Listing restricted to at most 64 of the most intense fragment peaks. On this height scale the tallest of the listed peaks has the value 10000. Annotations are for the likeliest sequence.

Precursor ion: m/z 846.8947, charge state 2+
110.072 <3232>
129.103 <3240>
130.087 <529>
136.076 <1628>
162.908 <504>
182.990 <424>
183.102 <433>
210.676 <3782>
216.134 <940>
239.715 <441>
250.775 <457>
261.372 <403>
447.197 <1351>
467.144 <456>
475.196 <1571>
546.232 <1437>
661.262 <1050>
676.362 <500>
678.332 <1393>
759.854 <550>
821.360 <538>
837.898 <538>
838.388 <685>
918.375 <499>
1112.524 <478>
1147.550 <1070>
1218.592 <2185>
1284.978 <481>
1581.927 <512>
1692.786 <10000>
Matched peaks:
m/z 110.072: Imm-H
m/z 129.103: y1-H2O+
m/z 130.087: y1-NH3+
m/z 136.076: Imm-Y
m/z 216.134: int SK
m/z 447.197: a4+
m/z 475.196: b4+
m/z 546.232: b5+
m/z 661.262: b6+
m/z 676.362: y6+
m/z 678.332: y12++
m/z 759.854: y13++
m/z 837.898: prec-H2O++
m/z 838.388: prec-NH3++
m/z 918.375: b8+
m/z 1147.550: y10+
m/z 1218.592: y11+
m/z 1692.786: prec+
Best hit: SSYHADEQVNEASKK
Probability: 99%
Also possible: none close
Modified residues: none
Theoretical neutral mass: 1691.7751 Da
Precursor error: -0.1 ppm
Intensity explained: 78%
Bond coverage: 7 of 14
From protein: Lipoyl synthase (lipA, O32129)
Measured neutral mass: 1691.775 Da
Stretches of unproven order: E7-Q8, N10-K15

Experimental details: Origin (species): Bacillus subtilis subsp. subtilis str. 168. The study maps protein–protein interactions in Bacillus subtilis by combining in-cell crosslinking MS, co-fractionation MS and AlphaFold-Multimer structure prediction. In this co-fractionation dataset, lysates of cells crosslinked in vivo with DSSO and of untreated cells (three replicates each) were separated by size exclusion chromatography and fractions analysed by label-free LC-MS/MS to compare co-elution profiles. Sample conditions: strain: 168. Digestion of the proteins employed trypsin. MS instrument: Q Exactive.